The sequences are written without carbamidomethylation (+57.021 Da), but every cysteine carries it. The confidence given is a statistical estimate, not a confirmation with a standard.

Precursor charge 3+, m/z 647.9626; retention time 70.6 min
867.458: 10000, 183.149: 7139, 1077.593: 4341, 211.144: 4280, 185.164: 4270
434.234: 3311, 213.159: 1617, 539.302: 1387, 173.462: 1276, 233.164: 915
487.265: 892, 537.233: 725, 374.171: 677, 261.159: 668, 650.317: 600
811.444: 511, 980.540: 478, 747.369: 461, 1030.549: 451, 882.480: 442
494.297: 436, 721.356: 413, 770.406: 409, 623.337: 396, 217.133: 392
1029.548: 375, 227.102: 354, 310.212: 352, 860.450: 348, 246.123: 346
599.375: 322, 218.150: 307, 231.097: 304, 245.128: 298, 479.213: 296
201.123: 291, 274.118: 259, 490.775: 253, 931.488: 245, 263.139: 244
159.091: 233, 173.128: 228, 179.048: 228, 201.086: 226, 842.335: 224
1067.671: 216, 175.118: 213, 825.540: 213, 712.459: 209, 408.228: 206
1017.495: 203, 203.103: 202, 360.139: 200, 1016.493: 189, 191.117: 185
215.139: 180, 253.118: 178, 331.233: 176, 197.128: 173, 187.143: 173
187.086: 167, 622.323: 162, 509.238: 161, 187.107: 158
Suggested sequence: EALVEAVAETSEEFM[+15.9949]DR
Estimated probability: 0.60
Marked peaks: [(175.12, "y1 +R"), (842.34, "y6"), (201.09, "b2 +EA")]

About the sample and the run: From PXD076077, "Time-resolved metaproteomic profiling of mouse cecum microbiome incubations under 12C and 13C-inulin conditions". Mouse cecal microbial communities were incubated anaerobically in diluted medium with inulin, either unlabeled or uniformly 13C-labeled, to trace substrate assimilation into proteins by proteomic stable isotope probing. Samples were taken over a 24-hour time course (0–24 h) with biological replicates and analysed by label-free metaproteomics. Proteolysis was carried out with trypsin. Instrument: Orbitrap Fusion; fragmentation: HCD.